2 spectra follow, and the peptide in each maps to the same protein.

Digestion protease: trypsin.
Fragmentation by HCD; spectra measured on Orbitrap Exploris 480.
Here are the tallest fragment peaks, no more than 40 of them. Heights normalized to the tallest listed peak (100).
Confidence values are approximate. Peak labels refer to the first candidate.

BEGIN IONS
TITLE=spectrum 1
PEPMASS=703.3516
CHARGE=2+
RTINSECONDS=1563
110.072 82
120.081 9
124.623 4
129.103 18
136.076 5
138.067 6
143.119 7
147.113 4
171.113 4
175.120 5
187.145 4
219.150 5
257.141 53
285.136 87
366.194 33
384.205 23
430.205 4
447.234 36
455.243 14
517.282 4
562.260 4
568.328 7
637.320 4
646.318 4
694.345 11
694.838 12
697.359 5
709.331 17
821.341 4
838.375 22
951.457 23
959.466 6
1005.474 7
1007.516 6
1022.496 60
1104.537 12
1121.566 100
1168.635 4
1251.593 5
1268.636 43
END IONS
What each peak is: [(110.072, "imm H"), (120.081, "imm F"), (143.119, "VA-CO internal"), (171.113, "VA internal"), (257.141, "a2"), (285.136, "b2"), (366.194, "b3-H2O"), (384.205, "b3"), (430.205, "y4-NH3"), (447.234, "y4"), (455.243, "b4"), (562.260, "y5"), (568.328, "b5"), (637.320, "b11++"), (694.345, "p-H2O++"), (694.838, "p-NH3++"), (709.331, "y6"), (821.341, "y7-NH3"), (838.375, "y7"), (951.457, "y8"), (959.466, "b8"), (1005.474, "y9-NH3"), (1022.496, "y9"), (1104.537, "y10-NH3"), (1121.566, "y10"), (1268.636, "y11")]
Peptide call: HFVALEFDGTRN, very high, 99%

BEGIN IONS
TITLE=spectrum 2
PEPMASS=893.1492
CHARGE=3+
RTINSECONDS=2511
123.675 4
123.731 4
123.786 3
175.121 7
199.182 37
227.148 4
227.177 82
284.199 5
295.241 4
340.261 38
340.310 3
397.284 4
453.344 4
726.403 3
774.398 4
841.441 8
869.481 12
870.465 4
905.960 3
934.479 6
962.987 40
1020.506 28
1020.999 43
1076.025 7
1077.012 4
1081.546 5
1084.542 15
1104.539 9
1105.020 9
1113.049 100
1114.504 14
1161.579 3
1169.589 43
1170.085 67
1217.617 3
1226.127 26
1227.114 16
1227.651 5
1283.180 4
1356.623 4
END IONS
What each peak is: [(175.121, "y1"), (199.182, "a2"), (227.177, "b2"), (284.199, "LLG internal"), (340.261, "b3"), (397.284, "LLLG internal"), (453.344, "b4"), (726.403, "y11++"), (841.441, "y13++"), (869.481, "y6"), (905.960, "y14++"), (934.479, "y15++"), (962.987, "y16++"), (1020.506, "y17++"), (1020.999, "y17++ 13C"), (1076.025, "y18-NH3++"), (1081.546, "y8"), (1084.542, "y18++"), (1104.539, "y19-NH3++"), (1113.049, "y19++"), (1169.589, "y20++"), (1170.085, "y20++ 13C"), (1217.617, "y21-NH3++"), (1226.127, "y21++")]
Peptide call: ILLLGQDGGETETLRPDYVFWVR, high, 90%

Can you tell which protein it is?
Glycosyltransferase RgtA/B/C/D-like domain-containing protein (C3Y92_19470, A0A4P6HT11, Solidesulfovibrio carbinolicus).

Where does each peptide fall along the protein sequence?
ILLLGQDGGETETLRPDYVFWVR (474-496), HFVALEFDGTRN (858-869).

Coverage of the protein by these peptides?
35/869 residues (4%).